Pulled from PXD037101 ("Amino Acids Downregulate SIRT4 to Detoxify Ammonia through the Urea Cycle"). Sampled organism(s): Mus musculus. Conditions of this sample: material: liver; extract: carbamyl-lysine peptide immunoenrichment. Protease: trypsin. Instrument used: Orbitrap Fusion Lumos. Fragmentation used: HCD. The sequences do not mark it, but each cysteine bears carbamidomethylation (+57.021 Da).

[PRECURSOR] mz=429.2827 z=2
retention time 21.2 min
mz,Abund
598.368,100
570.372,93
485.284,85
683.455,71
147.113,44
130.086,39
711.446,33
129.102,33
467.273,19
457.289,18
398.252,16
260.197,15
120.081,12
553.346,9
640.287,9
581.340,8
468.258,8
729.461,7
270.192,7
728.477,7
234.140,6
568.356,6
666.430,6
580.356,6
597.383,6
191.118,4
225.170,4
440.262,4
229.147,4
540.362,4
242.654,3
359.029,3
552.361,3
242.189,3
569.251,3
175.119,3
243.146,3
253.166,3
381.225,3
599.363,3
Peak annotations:
129.102	y1-H2O
130.086	y1-NH3
147.113	y1
234.140	b4-H2O++
243.146	b4++
253.166	b2-NH3
260.197	y2
270.192	b2
381.225	b3-NH3
398.252	b3
457.289	a4
467.273	b4-H2O
468.258	b4-NH3
485.284	b4
570.372	a5
580.356	b5-H2O
581.340	b5-NH3
598.368	b5
683.455	a6
711.446	b6
Shortlist:
- RLQSLLK: 90%
- RLQSLIK: 10%
The I/L forms fit the peaks equally well.
Modifications: none
Chemical formula: C38H72N12O10
Calculated monoisotopic mass: 856.5494 Da
Precursor error: +1.6 ppm
Backbone bonds with an ion: 5 of 6